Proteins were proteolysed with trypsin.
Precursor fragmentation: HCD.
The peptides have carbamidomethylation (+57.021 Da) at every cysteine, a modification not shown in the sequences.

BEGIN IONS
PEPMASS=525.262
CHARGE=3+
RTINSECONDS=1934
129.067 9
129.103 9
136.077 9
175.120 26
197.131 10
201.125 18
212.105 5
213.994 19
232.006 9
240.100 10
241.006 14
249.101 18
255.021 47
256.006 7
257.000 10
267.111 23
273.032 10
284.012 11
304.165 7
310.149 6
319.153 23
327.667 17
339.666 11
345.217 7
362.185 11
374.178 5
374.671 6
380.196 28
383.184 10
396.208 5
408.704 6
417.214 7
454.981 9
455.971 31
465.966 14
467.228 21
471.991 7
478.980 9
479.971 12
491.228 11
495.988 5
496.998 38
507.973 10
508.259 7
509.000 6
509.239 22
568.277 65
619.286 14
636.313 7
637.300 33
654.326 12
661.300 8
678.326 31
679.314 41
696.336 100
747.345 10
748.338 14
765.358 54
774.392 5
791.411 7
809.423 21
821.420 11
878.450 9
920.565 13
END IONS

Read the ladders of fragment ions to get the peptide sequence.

The precursor is at m/z 525.262, its charge is 3+, and its neutral mass is 1572.764 Da.

Series: y; read from: C-terminus; start: water plus a proton (19.018):
y1 175.120: +156.102 = R
y2 304.165: +129.045 = perhaps E
y3 467.228: +163.063 = Y
y4 568.277: +101.049 = T
y5 696.336: +128.059 = Q
y6 809.423: +113.087 = L/I
The whole peptide (MH+) lies 764.35 above the last y ion, matching a gap of unknown composition

b ladder (N-terminus first), start = proton (1.007):
b2 267.111: +266.104 = a gap that may be E + H (this step gives no order)
b3 380.196: +113.085 = L/I
b4 509.239: +129.043 = E
b5 637.300: +128.061 = Q
b6 765.358: +128.058 = Q
b7 878.450: +113.092 = L/I

From these steps alone: <gap 266.104>LEQQLQTY<gap 129.045>R. Mass does not tell L from I, so L stands for either.

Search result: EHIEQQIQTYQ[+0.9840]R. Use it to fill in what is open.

266.104 = EH (calculated 266.102)
129.045 = Q[+0.9840] (calculated 129.043)
The whole peptide comes to 1572.753 Da, against 1572.764 measured.

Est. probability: 0.99
Marked peaks: 175.120 y1, 304.165 y2, 467.228 y3, 568.277 y4, 696.336 y5, 809.423 y6, 267.111 b2, 380.196 b3, 509.239 b4, 637.300 b5, 319.153 b5^2, 765.358 b6, 383.184 b6^2, 878.450 b7, 678.326 y5-H2O, 679.314 y5-NH3, 339.666 y5-H2O^2, 791.411 y6-H2O, 396.208 y6-H2O^2, 249.101 b2-H2O, 362.185 b3-H2O, 491.228 b4-H2O, 619.286 b5-H2O, 310.149 b5-H2O^2, 747.345 b6-H2O, 748.338 b6-NH3, 374.178 b6-H2O^2, 374.671 b6-NH3^2, 508.259 HIEQ internal, 136.077 imm(Y)